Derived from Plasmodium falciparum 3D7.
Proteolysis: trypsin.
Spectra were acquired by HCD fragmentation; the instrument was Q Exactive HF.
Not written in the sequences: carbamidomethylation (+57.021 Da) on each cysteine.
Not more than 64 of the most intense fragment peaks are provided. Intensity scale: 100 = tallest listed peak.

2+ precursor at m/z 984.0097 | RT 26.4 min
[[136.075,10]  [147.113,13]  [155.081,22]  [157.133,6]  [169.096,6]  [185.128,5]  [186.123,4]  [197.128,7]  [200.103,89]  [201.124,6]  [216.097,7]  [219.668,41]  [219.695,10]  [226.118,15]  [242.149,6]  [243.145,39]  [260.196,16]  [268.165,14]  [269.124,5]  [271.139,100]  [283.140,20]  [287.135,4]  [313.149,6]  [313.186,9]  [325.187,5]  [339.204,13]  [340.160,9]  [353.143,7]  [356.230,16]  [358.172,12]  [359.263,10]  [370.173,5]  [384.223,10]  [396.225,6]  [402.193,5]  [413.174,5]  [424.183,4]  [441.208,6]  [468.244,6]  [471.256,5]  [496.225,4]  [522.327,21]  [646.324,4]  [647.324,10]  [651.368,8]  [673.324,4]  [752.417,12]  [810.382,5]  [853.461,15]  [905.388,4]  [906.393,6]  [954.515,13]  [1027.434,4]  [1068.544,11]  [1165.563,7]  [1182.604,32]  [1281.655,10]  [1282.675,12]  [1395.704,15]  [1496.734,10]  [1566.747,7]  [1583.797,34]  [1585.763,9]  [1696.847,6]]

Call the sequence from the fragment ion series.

Precursor at m/z 984.0097 and 2+, hence neutral mass 1966.005 Da.

y ladder as read from the C-terminus, with water plus a proton (19.018) as the base:
y1 147.113: +128.095 = K
y2 260.196: +113.083 = L/I
y3 359.263: +99.067 = V
y4 522.327: +163.064 = Y
y5 651.368: +129.041 = E
y6 752.417: +101.049 = T
y7 853.461: +101.044 = T
y8 954.515: +101.054 = T
y9 1068.544: +114.029 = N
y10 1182.604: +114.060 = N
y11 1281.655: +99.051 = V
y12 1395.704: +114.049 = N
y13 1496.734: +101.030 = T
y15 1696.847: +200.113 = possibly L/I + S, or T + V
From the end of the y ladder to the whole peptide (MH+): 270.17 = an unresolved gap

For the b series, read from the N-terminus and start from a proton (1.007):
b 200.103: +199.096 = possibly A + Q
b 271.139: +71.036 = A
b 384.223: +113.084 = L/I
b 471.256: +87.033 = S

Result: {199.096}ALSTNVNNTTTEYVLK, incomplete where a mass is shown. I and L are not distinguished.

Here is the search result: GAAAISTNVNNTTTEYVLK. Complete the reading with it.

199.096 = GAA (calculated 199.096)
Peptide mass: 1966.001 Da (calculated).

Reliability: firm, 99%
Annotated peaks: 136.075 [Y immonium]; 147.113 [y1]; 157.133 [AI-CO internal]; 185.128 [AI internal]; 200.103 [b3]; 201.124 [IS internal]; 216.097 [TN internal]; 243.145 [a4]; 260.196 [y2]; 271.139 [b4]; 356.230 [a5]; 359.263 [y3]; 384.223 [b5]; 471.256 [b6]; 522.327 [y4]; 651.368 [y5]; 752.417 [y6]; 853.461 [y7]; 954.515 [y8]; 1068.544 [y9]; 1165.563 [y10-NH3]; 1182.604 [y10]; 1281.655 [y11]; 1395.704 [y12]; 1496.734 [y13]; 1566.747 [y14-NH3]; 1583.797 [y14]; 1696.847 [y15]